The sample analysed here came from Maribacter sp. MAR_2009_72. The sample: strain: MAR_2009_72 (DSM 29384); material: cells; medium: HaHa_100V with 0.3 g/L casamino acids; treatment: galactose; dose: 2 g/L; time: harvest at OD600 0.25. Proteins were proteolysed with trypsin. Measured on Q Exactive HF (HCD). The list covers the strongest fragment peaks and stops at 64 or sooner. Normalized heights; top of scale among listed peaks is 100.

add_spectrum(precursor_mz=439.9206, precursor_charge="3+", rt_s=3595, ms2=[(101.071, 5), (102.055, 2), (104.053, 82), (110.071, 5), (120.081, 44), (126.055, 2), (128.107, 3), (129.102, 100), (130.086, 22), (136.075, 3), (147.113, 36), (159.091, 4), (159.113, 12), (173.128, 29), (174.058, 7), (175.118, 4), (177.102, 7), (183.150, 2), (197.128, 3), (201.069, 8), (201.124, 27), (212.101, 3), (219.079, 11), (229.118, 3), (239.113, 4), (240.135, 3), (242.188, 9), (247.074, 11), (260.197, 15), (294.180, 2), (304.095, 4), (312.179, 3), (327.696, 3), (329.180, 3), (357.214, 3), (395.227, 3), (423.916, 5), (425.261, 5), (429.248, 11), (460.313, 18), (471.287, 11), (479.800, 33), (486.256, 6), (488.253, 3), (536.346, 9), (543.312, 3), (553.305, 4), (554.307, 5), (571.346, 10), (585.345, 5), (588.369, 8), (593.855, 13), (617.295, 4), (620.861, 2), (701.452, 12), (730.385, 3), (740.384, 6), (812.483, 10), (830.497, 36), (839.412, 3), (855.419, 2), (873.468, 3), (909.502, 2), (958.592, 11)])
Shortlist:
  MDIKEIQSLIK (confidence 0.99)
Mods: none; Precursor error: +2.0 ppm; Explained intensity: 75%; Bond coverage: 9 of 10; Measured neutral mass: 1316.740 Da; Residues whose order the peaks leave open: S8-L9
Fragment annotation: y1 147.11, y2 260.20, y4 460.31, y5 588.37, y6 701.45, y7 830.50, y8 958.59, y8²⁺ 479.80, y9²⁺ 536.35, y10²⁺ 593.86, b2 247.07, b4 488.25, b5 617.30, b6 730.39, y1-H2O 129.10, y1-NH3 130.09, y2-H2O 242.19, y5-NH3 571.35, y7-H2O 812.48, y8-NH3²⁺ 471.29, y10-NH3²⁺ 585.35, a2 219.08, int. SL-CO 173.13, int. SL 201.12, int. DI 229.12, int. IQS 329.18, int. DIK 357.21, int. DIKE 486.26, immonium Q 101.07, immonium E 102.06, immonium M 104.05